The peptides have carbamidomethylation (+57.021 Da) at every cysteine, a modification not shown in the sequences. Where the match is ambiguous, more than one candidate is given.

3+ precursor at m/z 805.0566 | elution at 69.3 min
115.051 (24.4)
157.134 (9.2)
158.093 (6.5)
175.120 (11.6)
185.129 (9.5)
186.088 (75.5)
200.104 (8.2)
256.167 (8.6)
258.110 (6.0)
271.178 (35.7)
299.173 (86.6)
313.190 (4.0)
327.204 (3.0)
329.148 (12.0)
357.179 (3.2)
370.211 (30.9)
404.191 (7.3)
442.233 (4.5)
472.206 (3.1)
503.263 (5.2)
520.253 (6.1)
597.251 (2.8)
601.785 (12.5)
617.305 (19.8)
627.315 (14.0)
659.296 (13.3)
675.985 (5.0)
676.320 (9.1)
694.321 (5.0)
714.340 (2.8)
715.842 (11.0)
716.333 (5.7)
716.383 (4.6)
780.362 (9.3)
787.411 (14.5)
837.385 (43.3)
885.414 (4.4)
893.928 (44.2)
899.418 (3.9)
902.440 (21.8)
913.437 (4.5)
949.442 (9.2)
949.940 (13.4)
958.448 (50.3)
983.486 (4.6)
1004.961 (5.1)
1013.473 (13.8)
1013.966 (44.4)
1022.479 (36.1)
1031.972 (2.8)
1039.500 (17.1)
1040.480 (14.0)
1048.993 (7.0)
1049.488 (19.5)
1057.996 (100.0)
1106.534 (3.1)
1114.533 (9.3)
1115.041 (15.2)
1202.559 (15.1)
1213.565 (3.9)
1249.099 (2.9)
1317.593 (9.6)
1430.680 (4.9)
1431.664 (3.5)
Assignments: 175.12 -> y1 +R; 404.19 -> y3 +ND; 503.26 -> y4 +V; 617.31 -> y5 +N; 787.41 -> y7 +AV; 902.44 -> y8 +D; 1039.50 -> y9 +H; 520.25 -> y9(2+); 1202.56 -> y10 +Y; 601.79 -> y10(2+); 1317.59 -> y11 +D; 659.30 -> y11(2+); 1430.68 -> y12 +L; 715.84 -> y12(2+); 780.36 -> y13(2+) +E; 837.39 -> y14(2+) +N; 893.93 -> y15(2+) +L; 958.45 -> y16(2+) +E; 1022.48 -> y17(2+) +Q; 1058.00 -> y18(2+) +A; 1114.53 -> y19(2+) +I; 115.05 -> b1 +[+43.0058]-A; 186.09 -> b2 +A; 299.17 -> b3 +I; 370.21 -> b4 +A; 627.32 -> b6 +QE; 983.49 -> b9 +LNE; 885.41 -> y8-NH3; 949.44 -> y16-H2O(2+); 949.94 -> y16-NH3(2+); 1013.47 -> y17-H2O(2+); 1013.97 -> y17-NH3(2+); 1048.99 -> y18-H2O(2+); 1049.49 -> y18-NH3(2+); 158.09 -> a2; 271.18 -> a3; 157.13 -> internal-AI-CO; 185.13 -> internal-AI; 200.10 -> internal-AQ; 256.17 -> internal-AIA; 258.11 -> internal-QE; 313.19 -> internal-IAQ; 329.15 -> internal-AQE; 357.18 -> internal-ELN; 442.23 -> internal-IAQE; 472.21 -> internal-NELD; 1115.04 -> y19(2+) isotope
Candidates:
* [+43.0058]-AAIAQELNELDYHDAVNVNDR (prob. 0.99)
Modified residues: carbamylation on the N-terminus
Formula: C101H157N31O38
Calculated mass: 2412.1306 Da
Protein match: Alpha-actinin-2 (ACTN2, P35609)

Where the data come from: Taxon: Homo sapiens. Sample conditions: clinical group: histologically normal; time: adult; material: heart; extract: basic reversed-phase peptide fractionation; method: basic reversed-phase fractionation, LTQ Orbitrap Velos; fraction: 20. The data were collected using HCD fragmentation.